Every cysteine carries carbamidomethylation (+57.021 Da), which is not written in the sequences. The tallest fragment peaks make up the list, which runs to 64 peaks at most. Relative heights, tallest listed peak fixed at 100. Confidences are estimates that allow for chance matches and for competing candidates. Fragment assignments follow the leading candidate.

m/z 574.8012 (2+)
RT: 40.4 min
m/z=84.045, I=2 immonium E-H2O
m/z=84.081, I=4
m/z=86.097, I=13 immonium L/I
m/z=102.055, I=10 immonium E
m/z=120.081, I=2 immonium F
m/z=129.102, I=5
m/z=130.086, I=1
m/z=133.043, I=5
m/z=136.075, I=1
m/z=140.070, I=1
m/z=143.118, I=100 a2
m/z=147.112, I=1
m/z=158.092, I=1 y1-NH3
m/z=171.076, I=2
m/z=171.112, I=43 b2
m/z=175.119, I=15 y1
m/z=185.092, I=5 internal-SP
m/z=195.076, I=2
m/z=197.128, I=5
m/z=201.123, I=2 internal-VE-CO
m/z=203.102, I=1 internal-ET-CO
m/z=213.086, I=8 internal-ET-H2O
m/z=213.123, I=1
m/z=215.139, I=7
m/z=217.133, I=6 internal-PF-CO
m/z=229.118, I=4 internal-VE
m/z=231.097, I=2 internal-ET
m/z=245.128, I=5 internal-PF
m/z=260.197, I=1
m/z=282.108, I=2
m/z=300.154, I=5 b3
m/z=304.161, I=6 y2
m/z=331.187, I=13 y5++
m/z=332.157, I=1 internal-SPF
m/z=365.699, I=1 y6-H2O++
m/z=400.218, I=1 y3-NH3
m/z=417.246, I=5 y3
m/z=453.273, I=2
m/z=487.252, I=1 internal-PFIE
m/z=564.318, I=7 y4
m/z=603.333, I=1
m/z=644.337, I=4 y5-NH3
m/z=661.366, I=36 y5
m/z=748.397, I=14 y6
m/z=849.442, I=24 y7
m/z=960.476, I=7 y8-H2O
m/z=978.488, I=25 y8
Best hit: AVETSPFIER
Reliability: 0.99
Mods: none; Elemental formula: C51H81N13O17; Monoisotopic mass: 1147.5873 Da; Precursor mass error: +0.4 ppm; Explained intensity: 90%; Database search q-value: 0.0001; Neutral mass: 1147.588 Da; Order not shown by the fragments: A1-V2

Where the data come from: The sample was prepared from Phaeocystis antarctica. The peptides result from digestion with trypsin. Data acquired on Q Exactive.